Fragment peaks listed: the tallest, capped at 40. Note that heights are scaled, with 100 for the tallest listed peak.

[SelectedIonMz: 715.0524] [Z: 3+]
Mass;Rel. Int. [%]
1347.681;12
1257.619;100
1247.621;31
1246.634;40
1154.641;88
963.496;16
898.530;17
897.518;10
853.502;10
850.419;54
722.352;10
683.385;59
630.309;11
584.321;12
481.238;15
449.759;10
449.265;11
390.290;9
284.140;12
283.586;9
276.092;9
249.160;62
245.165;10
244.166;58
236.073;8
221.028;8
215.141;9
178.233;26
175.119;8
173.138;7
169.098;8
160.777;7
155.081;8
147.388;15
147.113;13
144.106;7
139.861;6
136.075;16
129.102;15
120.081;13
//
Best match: REAINVITPWIQQYQQR 99%
PTMs: none; Elemental formula: C96H151N29O27; Bonds covered: 8 of 16; Taxon: Trichoplusia ni; Observed mass: 2142.135 Da
Assignments: Imm-Y at 136.075 | y1 at 175.119 | b8++ at 449.265 | b5 at 584.321 | b6 at 683.385 | y5 at 722.352 | y6 at 850.419 | b8 at 897.518 | y7 at 963.496 | y9 at 1246.634 | y10 at 1347.681

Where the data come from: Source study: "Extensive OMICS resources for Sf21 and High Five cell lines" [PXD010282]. The study covers Spodoptera frugiperda and Trichoplusia ni. Proteins were digested with trypsin. Charge deconvolution was applied to those fragments whose charge was readable.